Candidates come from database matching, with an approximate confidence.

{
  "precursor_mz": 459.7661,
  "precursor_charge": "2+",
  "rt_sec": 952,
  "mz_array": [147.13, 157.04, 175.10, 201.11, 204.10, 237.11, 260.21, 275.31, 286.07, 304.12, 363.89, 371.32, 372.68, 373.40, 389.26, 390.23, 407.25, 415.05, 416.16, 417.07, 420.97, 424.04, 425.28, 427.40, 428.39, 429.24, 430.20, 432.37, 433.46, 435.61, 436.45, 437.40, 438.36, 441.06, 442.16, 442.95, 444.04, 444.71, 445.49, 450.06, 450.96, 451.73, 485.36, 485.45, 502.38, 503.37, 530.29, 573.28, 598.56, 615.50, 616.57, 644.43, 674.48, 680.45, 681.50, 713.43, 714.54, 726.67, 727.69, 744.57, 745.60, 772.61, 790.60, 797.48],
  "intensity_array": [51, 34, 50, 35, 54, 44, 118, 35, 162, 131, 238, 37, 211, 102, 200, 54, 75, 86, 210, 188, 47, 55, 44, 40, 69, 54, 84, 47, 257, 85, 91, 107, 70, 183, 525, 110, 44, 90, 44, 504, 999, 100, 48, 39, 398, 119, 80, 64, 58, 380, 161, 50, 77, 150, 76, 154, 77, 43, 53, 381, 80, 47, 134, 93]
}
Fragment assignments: b2-H2O (157.04), b2 (175.10), y2 (275.31), b3-H2O (286.07), b3 (304.12), y3-H2O (371.32), y6++ (372.68), y3 (389.26), y3 iso1 (390.23), precursor-H2O++ (450.96), y4-NH3 (485.36), y4 (502.38), y4 iso1 (503.37), b5 (530.29), y5 (615.50), y5 iso1 (616.57), b6 (644.43), y6 (744.57), y6 iso1 (745.60)
What it could be:
1) SSEILNKK	0.99
Modified residues: none
Chemical formula: C39H71N11O14
Calculated monoisotopic mass: 917.5182 Da
Precursor mass error: -0.6 ppm
Intensity explained: 42%
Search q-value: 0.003
Precursor neutral mass: 917.518 Da
Order taken from the database: none

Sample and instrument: Species in the dataset: Mycoplasmoides genitalium G37 and Mycoplasma mycoides subsp. capri str. GM12. Stationary-phase cells grown in SP4 with maltose, PBS-washed, osmotically lysed, membranes pelleted at 36,000 x g; Rapigest, reduction/alkylation, trypsin/Lys-C digest, C18 cleanup; nanoLC C18 on Orbitrap Velos Pro, top-18 CID DDA. Experimental condition: strain: JCVI-Syn3A; material: membrane-enriched cell fraction; genotype: synthetic minimal genome; medium: SP4 medium with 3 mg/mL maltose; time: stationary phase; extract: trypsin/Lys-C digest, C18 cleanup. Enzymatic digestion was performed using trypsin. MS instrument: LTQ Orbitrap Velos Pro. Expect fragment mass errors of up to 0.5 m/z.